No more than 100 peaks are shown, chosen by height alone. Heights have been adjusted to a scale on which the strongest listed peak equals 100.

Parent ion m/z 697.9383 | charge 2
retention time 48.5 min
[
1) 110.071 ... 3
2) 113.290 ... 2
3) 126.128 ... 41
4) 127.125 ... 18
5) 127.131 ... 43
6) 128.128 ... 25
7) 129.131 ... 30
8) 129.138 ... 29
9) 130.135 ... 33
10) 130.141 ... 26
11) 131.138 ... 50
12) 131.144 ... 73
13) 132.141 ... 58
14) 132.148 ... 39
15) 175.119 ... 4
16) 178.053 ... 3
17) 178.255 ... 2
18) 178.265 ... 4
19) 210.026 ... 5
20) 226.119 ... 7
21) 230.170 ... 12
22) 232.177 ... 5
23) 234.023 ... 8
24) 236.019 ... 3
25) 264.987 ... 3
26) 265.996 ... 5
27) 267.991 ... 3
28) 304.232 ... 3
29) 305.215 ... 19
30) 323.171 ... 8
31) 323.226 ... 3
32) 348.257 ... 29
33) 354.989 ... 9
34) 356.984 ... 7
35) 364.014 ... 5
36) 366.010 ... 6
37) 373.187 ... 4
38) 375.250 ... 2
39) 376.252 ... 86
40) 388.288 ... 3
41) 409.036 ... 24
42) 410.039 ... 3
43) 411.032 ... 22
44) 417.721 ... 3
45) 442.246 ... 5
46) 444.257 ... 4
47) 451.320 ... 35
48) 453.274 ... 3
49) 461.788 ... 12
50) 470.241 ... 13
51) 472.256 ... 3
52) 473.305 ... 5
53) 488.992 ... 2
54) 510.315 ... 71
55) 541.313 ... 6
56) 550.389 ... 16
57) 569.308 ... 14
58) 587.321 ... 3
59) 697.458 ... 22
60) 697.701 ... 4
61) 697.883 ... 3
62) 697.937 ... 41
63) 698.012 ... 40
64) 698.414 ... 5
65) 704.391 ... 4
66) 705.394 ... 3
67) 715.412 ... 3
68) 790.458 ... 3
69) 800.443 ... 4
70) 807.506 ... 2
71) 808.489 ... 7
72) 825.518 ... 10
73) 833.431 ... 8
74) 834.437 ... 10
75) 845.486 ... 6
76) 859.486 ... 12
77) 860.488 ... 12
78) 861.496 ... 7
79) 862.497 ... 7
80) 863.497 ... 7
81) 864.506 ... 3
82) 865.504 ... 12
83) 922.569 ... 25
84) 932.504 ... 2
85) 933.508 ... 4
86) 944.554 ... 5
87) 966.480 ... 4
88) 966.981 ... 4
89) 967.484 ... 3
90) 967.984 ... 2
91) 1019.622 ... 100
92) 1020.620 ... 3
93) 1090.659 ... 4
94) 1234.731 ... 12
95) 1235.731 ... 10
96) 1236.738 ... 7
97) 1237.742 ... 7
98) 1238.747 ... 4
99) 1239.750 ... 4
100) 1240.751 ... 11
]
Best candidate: [+304.2071]-APPQFVK[+304.2071]
Chance of being right: 85%
Mods: a TMTpro tag on the N-terminus and a TMTpro tag on K7
Formula: C54[13C]14H109N11[15N]4O15
Error: +3.0 ppm
Cleavages seen: 5 of 6
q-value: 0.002
Protein match: Titin (Ttn, A2ASS6)
Location: 8378-8384
Order not fixed by the main ion series: Q4-F5
Fragment assignments:
y1: 451.320
y2: 550.389
y4: 825.518
y5: 922.569
y5++: 461.788
y6: 1019.622
y6++: 510.315
b1: 376.252
b2: 473.305
b5: 845.486
b6: 944.554
y4-H2O: 807.506
y4-NH3: 808.489
y5-NH3++: 453.274
a1: 348.257
precursor++: 697.937
internal PQ: 226.119
internal PPQ: 323.171
internal PQF: 373.187
internal PPQF: 470.241
internal PQFV: 472.256
internal PPQFV: 569.308
cleaved tag: 305.215
tag reporter: 126.128
tag reporter: 127.125
tag reporter: 127.131
tag reporter: 128.128
tag reporter: 129.131
tag reporter: 129.138
tag reporter: 130.135
tag reporter: 130.141
tag reporter: 131.138
tag reporter: 131.144
tag reporter: 132.141
tag reporter: 132.148
y6 iso1: 1020.620

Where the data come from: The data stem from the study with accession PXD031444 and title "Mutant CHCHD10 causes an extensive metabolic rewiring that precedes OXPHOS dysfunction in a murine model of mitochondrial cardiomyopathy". The sample originates from Mus musculus. Proteolytic enzyme: trypsin. The fragmentation method was HCD, and the measurements were made on Orbitrap Fusion Lumos.